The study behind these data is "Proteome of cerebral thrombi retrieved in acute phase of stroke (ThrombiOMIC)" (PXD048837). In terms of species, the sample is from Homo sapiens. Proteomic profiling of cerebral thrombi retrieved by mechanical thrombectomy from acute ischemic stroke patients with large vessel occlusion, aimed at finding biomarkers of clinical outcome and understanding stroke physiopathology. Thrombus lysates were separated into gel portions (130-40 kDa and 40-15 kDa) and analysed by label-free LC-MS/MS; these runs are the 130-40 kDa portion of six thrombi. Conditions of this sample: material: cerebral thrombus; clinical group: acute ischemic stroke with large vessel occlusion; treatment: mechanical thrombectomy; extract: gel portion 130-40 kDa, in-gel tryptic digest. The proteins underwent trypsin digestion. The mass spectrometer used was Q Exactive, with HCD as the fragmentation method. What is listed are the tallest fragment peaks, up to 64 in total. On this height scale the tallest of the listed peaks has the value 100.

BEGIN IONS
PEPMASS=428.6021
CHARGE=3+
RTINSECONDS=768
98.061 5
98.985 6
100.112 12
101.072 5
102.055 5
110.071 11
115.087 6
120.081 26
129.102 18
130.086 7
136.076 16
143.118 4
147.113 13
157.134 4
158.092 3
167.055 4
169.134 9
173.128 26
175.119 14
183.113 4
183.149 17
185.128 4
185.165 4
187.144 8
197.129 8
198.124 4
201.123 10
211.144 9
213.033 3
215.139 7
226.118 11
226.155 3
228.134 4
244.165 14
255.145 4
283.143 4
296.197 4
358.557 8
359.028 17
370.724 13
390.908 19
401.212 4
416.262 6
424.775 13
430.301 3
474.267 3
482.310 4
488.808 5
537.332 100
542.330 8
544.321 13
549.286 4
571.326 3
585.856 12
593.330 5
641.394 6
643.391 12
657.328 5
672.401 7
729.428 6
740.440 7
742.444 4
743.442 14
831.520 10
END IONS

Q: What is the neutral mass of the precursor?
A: Using (m/z − 1.00728) × 3, the mass is 1282.784 Da.

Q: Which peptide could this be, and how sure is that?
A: LPPQPIRPLPR
Reliability: very high
Lower-ranked matches: -

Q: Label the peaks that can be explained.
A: imm(Q) (101.072), y1-NH3 (158.092), y1 (175.119), a2 (183.149), b2 (211.144), y2-NH3 (255.145), y9³⁺ (358.557), y10³⁺ (390.908), y7-NH3²⁺ (416.262), y7²⁺ (424.775), y4 (482.310), y8²⁺ (488.808), y9²⁺ (537.332), y10²⁺ (585.856), y7-NH3 (831.520)